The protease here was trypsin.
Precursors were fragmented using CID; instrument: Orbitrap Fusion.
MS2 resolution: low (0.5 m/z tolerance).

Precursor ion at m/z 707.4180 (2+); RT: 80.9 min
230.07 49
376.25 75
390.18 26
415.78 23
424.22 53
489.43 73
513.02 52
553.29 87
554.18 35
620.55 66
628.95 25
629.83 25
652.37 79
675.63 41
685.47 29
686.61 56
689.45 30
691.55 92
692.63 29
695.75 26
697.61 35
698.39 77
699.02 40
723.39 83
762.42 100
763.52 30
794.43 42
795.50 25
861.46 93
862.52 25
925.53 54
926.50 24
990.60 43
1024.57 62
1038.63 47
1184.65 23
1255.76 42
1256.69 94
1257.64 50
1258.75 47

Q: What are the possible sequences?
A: [+229.1629]-GHEVAAMLK[+229.1629] - 99%

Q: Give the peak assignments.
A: y1 376.25 | y2 489.43 | y3 620.55 | y4 691.55 | y5 762.42 | y6 861.46 | y7 990.60 | b2 424.22 | b3 553.29 | b4 652.37 | b5 723.39 | b6 794.43 | b7 925.53 | b8 1038.63 | precursor-18^2 698.39 | b3 13C 554.18 | y4 13C 692.63 | y5 13C 763.52 | b6 13C 795.50 | y6 13C 862.52 | b7 13C 926.50

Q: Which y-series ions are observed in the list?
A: y1, y2, y3, y4, y5, y6 and y7.

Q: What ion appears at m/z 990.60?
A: What appears at m/z 990.60 is y7, namely the last 7 residues (EVAAMLK), charge 1+.

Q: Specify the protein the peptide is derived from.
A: Dyslexia-associated protein KIAA0319-like protein (KIAA0319L, Q8IZA0), residues 856 to 864.